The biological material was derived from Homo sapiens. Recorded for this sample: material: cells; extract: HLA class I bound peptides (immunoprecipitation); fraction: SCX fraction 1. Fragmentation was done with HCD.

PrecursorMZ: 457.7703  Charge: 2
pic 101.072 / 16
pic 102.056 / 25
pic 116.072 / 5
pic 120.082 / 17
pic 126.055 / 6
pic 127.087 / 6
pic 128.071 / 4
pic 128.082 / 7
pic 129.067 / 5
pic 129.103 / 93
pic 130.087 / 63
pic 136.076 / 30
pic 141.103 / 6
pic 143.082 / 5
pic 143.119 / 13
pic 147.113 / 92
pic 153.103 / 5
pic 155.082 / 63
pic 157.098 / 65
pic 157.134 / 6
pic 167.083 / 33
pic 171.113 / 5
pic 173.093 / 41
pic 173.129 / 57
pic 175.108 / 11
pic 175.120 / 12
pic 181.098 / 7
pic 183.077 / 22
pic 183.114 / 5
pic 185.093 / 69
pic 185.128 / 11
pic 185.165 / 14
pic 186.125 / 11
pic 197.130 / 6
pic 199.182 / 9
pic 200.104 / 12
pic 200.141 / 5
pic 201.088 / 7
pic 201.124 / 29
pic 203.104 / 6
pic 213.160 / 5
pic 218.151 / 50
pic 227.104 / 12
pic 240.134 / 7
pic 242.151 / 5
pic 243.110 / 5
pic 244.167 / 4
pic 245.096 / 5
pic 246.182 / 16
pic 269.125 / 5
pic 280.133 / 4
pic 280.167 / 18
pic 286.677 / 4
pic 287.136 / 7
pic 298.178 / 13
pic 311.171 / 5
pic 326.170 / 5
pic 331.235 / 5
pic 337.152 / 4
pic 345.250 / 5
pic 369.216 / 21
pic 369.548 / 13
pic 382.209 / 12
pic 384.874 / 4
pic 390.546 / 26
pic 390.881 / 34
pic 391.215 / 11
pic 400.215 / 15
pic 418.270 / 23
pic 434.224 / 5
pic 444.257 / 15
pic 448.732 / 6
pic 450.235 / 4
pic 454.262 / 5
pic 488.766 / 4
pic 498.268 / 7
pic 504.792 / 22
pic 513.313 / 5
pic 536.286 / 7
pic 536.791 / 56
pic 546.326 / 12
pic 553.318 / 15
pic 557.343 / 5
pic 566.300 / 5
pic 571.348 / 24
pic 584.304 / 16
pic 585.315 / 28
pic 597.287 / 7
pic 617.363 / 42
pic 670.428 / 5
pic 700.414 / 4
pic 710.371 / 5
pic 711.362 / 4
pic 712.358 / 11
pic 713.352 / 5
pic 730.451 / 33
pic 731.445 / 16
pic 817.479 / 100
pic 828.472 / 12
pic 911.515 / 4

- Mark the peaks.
  y(1) +K 147.113; y(2) +A 218.151; y(3) +I 331.235; y(4) +S 418.270; y(5) +Q 546.326; y(6) +A 617.363; y(7) +L 730.451; y(8) +S 817.479; b(2) +PS 185.093; b(3) +L 298.178; b(4) +A 369.216; b(6) +QS 584.304; y(1)-H2O 129.103; y(1)-NH3 130.087; y(2)-H2O 200.141; y(2)-NH3 201.124; b(2)-H2O 167.083; b(3)-H2O 280.167; b(6)-H2O 566.300; a(2) 157.098; int(AQS-H2O) 269.125; int(AQS) 287.136; imm. Q 101.072

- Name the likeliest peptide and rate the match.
  PSLAQSIAK
Confidence: 0.99